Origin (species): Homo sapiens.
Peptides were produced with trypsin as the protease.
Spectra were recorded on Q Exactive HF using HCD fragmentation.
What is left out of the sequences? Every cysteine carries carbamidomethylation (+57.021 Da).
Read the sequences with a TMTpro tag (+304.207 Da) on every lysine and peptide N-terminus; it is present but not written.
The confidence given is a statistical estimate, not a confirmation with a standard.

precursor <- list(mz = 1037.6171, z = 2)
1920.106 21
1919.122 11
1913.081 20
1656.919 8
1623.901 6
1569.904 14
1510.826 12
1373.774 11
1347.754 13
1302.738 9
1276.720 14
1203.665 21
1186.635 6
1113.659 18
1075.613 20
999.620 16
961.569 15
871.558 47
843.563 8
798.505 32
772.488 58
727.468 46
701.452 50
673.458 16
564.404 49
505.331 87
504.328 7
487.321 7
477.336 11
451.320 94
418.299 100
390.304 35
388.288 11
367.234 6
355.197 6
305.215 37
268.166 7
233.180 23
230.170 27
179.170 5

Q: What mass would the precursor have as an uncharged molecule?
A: 2073.220 Da, where the mass equals 2 times (m/z − 1.00728).

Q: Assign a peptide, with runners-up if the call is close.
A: LSPVAVQNYAYLK
Est. probability: 99%

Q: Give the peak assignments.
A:
451.320,y1
564.404,y2
727.468,y3
798.505,y4
961.569,y5
1075.613,y6
1203.665,y7
1302.738,y8
1373.774,y9
1569.904,y11
1656.919,y12
418.299,b1
505.331,b2
701.452,b4
772.488,b5
871.558,b6
999.620,b7
1113.659,b8
1276.720,b9
1347.754,b10
1510.826,b11
1623.901,b12
1186.635,y7-NH3
487.321,b2-H2O
390.304,a1
477.336,a2
673.458,a4
843.563,a6
268.166,internal PVA
355.197,internal SPVA
367.234,internal PVAV
305.215,whole tag

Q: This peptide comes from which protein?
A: T-complex protein 11-like protein 1 (TCP11L1, Q9NUJ3), residues 299 to 311.

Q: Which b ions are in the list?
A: b1, b2, b4, b5, b6, b7, b8, b9, b10, b11 and b12.